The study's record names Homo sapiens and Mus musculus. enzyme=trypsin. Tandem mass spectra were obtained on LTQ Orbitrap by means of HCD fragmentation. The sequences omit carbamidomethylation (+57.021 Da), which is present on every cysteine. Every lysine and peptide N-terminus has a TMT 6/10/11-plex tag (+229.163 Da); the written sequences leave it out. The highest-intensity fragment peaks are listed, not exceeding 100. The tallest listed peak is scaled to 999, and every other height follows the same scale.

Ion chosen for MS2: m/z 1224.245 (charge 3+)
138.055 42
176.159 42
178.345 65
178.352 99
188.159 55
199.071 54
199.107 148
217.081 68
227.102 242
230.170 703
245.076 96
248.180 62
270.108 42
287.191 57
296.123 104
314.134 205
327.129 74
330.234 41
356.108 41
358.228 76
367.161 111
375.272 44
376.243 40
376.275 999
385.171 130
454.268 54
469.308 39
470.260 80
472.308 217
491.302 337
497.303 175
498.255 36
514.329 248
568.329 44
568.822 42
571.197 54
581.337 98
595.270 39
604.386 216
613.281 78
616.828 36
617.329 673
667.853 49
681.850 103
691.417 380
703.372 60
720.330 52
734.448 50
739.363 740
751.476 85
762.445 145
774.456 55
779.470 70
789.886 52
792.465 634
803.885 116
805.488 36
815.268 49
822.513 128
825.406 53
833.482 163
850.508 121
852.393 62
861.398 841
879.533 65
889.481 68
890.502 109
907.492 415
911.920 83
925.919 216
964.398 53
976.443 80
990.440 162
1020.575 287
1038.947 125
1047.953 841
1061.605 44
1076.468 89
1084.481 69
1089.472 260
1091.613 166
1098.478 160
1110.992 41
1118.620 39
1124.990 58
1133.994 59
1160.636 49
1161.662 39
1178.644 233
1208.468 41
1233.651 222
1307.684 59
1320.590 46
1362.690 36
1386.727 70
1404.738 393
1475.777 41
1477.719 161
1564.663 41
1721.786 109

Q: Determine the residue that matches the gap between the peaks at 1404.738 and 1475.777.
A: The separation is 71.039, consistent with alanine (A) at residue mass 71.037.

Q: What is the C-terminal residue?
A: Lysine [K].

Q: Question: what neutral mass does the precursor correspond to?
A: Neutral mass: 3669.713 Da; formula: (m/z − 1.00728) × 3.

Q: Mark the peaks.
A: {"376.275": "y1", "491.302": "y2", "604.386": "y3", "691.417": "y4", "792.465": "y5", "907.492": "y6", "1020.575": "y7", "1091.613": "y8", "1178.644": "y9", "1307.684": "y10", "1404.738": "y11", "1475.777": "y12", "287.191": "b1", "358.228": "b2", "514.329": "b3", "779.470": "b6", "850.508": "b7", "454.268": "b8 2+", "1061.605": "b10", "1118.620": "b11", "1233.651": "b12", "617.329": "b12 2+", "1362.690": "b13", "681.850": "b13 2+", "1477.719": "b14", "739.363": "b14 2+", "803.885": "b15 2+", "1721.786": "b16", "861.398": "b16 2+", "925.919": "b17 2+", "990.440": "b18 2+", "1047.953": "b19 2+", "1098.478": "b20 2+", "1133.994": "b21 2+", "774.456": "y5-H2O", "889.481": "y6-H2O", "1160.636": "y9-H2O", "1386.727": "y11-H2O", "497.303": "b3-NH3", "762.445": "b6-NH3", "833.482": "b7-NH3", "890.502": "b8-NH3", "852.393": "b16-H2O 2+", "1038.947": "b19-H2O 2+", "1089.472": "b20-H2O 2+", "1124.990": "b21-H2O 2+", "330.234": "a2", "751.476": "a6", "822.513": "a7", "199.071": "internal-DT-H2O", "199.107": "internal-PE-CO", "217.081": "internal-DT", "227.102": "internal-PE", "245.076": "internal-DE", "296.123": "internal-PES-H2O", "314.134": "internal-PES", "327.129": "internal-PGGD", "385.171": "internal-DTAP", "498.255": "internal-PESAL", "571.197": "internal-PGGDED", "613.281": "internal-PESALD", "230.170": "whole tag"}

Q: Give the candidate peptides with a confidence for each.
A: GARPPAAGPGGDEDEDEEDTAPESALDTSLDK
Probability: 99%
Close rivals: none

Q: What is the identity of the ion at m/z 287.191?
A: m/z 287.191 represents b1, namely the first residue (G), charge 1+.

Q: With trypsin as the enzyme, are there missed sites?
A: The peptide contains none.

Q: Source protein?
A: Inverted formin-2 (INF2, Q27J81, Homo sapiens), residues 1160 to 1191.